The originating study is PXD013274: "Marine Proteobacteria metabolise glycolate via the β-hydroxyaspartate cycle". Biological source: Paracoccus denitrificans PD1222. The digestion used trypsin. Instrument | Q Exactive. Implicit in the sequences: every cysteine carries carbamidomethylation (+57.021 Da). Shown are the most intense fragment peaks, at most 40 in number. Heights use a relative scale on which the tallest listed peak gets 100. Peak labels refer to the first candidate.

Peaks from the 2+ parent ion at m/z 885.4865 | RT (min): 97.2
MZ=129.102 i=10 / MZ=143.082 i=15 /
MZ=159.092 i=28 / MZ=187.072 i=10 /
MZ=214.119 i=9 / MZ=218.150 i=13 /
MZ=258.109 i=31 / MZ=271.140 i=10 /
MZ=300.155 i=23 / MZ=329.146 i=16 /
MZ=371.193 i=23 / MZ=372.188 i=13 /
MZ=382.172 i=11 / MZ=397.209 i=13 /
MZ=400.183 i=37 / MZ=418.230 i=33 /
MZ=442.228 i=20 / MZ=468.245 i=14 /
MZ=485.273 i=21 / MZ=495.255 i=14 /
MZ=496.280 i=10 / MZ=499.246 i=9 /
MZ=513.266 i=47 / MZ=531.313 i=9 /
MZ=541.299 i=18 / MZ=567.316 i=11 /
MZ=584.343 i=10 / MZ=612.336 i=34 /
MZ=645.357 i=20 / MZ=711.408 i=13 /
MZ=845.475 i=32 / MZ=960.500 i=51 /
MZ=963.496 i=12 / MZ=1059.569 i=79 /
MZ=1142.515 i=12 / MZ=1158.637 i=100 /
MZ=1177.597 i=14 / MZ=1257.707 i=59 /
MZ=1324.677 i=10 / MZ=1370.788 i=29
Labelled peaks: 218.150 is y2 +AK; 418.230 is y4 +AE; 531.313 is y5 +I; 645.357 is y6 +N; 845.475 is y8 +SL; 960.500 is y9 +D; 1059.569 is y10 +V; 1158.637 is y11 +V; 1257.707 is y12 +V; 1370.788 is y13 +L; 143.082 is b2 +AA; 214.119 is b3 +A; 271.140 is b4 +G; 400.183 is b5 +E; 513.266 is b6 +L; 612.336 is b7 +V; 711.408 is b8 +V; 129.102 is y1-H2O; 382.172 is b5-H2O; 495.255 is b6-H2O; 372.188 is a5; 485.273 is a6; 584.343 is a7; 187.072 is internal GE; 258.109 is internal AGE; 300.155 is internal GEL; 329.146 is internal AAGE; 371.193 is internal AGEL
Call: AAAGELVVVDSLNIAEAK (0.99)
Modified residues: none; Calculated mass: 1768.9571 Da; Error: +0.8 ppm; Share of listed intensity explained: 82%; From protein: Large ribosomal subunit protein uL4 (rplD, A1B028); Species: Paracoccus denitrificans